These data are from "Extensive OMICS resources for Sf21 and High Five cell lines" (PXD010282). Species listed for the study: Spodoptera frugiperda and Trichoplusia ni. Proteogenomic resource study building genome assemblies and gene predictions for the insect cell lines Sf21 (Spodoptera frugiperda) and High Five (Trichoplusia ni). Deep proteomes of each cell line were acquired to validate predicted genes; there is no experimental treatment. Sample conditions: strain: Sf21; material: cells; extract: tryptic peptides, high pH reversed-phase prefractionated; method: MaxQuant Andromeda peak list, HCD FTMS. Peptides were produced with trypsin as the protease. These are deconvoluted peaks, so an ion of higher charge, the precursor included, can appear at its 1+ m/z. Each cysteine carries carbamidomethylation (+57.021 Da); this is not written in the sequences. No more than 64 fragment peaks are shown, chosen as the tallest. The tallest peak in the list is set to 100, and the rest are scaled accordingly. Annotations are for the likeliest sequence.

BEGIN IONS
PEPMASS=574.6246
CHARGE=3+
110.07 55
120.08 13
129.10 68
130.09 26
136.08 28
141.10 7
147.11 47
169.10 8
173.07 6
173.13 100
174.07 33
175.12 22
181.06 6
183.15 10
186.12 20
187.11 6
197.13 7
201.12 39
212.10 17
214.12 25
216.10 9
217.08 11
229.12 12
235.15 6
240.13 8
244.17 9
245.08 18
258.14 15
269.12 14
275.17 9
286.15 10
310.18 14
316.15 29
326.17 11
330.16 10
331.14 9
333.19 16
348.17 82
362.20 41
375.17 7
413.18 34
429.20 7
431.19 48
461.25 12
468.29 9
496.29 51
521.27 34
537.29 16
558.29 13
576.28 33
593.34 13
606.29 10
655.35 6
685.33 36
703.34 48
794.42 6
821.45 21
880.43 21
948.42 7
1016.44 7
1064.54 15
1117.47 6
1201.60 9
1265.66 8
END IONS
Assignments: {"y1 +K": 147.11, "y2 +Y": 310.18, "y4 +PN": 521.27, "y8": 1016.44, "b2 +ER": 286.15, "b4 +PL": 496.29, "b5 +P": 593.34, "b7 +LD": 821.45, "b9 +EN": 1064.54, "b10 +H": 1201.60, "y1-H2O": 129.10, "y1-NH3": 130.09, "b2-NH3": 269.12, "b4-NH3²⁺": 240.13, "a4": 468.29, "int PLD": 326.17, "int PNY": 375.17, "immonium H": 110.07, "immonium Y": 136.08}
Leading candidate: ERPLPLDENHPNYK - firm
Mass error: -0.8 ppm; Intensity explained: 33%; Bond coverage: 9 of 13; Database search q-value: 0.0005; Protein's organism: Spodoptera frugiperda; Observed mass: 1720.852 Da; Order not fixed by the main ion series: E1-R2, P3-L4, E8-N9, P11-N12